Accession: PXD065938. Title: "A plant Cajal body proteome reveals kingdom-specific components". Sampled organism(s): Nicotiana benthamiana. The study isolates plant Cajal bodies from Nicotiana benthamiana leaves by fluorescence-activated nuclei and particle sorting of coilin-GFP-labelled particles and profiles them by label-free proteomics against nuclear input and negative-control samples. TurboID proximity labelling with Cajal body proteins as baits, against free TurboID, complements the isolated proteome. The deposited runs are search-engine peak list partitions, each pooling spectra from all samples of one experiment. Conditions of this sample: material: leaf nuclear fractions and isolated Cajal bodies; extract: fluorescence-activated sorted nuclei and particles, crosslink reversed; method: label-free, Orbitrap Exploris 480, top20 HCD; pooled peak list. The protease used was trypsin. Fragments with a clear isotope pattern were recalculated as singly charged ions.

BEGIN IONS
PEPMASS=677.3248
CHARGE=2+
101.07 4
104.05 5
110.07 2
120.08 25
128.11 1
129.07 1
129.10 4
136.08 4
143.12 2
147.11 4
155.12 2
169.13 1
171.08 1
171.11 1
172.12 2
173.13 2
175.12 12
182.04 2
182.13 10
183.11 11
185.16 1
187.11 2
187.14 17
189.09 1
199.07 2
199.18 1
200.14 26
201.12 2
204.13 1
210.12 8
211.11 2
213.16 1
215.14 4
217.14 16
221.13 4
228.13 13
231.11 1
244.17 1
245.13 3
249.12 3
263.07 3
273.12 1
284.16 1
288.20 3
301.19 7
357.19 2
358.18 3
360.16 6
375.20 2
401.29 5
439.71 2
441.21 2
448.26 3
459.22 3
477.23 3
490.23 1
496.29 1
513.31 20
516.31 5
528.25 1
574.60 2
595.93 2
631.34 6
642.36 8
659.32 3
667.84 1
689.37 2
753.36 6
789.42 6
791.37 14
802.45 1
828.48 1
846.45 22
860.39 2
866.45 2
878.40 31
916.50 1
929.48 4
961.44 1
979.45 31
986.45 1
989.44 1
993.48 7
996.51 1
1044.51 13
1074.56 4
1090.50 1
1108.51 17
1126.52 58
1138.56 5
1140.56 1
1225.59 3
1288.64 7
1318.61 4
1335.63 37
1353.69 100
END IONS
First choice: QVFTSC(+57.02)DDLLR [very high, 99%]
Formula: C57H92N16O20S
Error: -3.3 ppm
Share of listed intensity explained: 42%
Bonds covered: 10 of 10
Observed mass: 1352.635 Da
Order taken from the database: none
Annotation:
| m/z | ion |
|---|---|
| 101.07 | a1 |
| 120.08 | F immonium |
| 171.08 | int TS-H2O |
| 175.12 | y1 |
| 189.09 | int TS |
| 200.14 | a2 |
| 210.12 | b2-H2O |
| 211.11 | b2-NH3 |
| 221.13 | int FT-CO |
| 228.13 | b2 |
| 231.11 | int FT-H2O |
| 249.12 | int FT |
| 288.20 | y2 |
| 357.19 | b3-H2O |
| 358.18 | b3-NH3 |
| 375.20 | b3 |
| 401.29 | y3 |
| 439.71 | y7 2+ |
| 459.22 | b4-NH3 |
| 490.23 | y8 2+ |
| 516.31 | y4 |
| 631.34 | y5 |
| 791.37 | y6 |
| 860.39 | y7-H2O |
| 878.40 | y7 |
| 961.44 | y8-H2O |
| 979.45 | y8 |
| 1108.51 | y9-H2O |
| 1126.52 | y9 |
| 1225.59 | y10 |